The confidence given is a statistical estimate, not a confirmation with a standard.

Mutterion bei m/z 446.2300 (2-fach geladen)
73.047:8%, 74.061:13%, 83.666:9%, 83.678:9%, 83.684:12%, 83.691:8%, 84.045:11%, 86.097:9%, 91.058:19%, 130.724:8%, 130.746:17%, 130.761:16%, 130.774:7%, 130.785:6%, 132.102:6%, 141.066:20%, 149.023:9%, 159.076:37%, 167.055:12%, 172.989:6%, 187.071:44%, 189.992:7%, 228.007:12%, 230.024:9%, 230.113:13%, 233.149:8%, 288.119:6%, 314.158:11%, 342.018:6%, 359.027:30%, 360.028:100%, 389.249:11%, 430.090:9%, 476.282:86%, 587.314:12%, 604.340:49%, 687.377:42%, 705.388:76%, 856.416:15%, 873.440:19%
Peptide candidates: {"GETQSRTI": "99%"}
PTMs: none
Chemical formula: C35H62N12O15
Theoretical neutral mass: 890.4458 Da
Precursor error: -0.3 ppm
Share of listed intensity explained: 52%
Organism: Homo sapiens
Stretches of unproven order: G1-E2
Matched peaks: 476.282 = y4; 705.388 = y6; 604.340 = y5; 187.071 = b2; 687.377 = y6-H2O; 159.076 = a2; 74.061 = imm T; 230.113 = internal TQ; 587.314 = y5-NH3; 389.249 = y3; 84.045 = imm E-H2O; 86.097 = imm L/I; 233.149 = y2; 288.119 = b3; 132.102 = y1

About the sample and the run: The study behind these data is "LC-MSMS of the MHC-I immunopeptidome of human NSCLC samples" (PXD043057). Sample from Homo sapiens. Sample conditions: material: lung tumor tissue; clinical group: non-small cell lung carcinoma; extract: MHC class I immunoprecipitation (W6/32), eluted peptides. Was there a digestion step? No, the peptides were measured without protease treatment. Acquisition was done on orbitrap.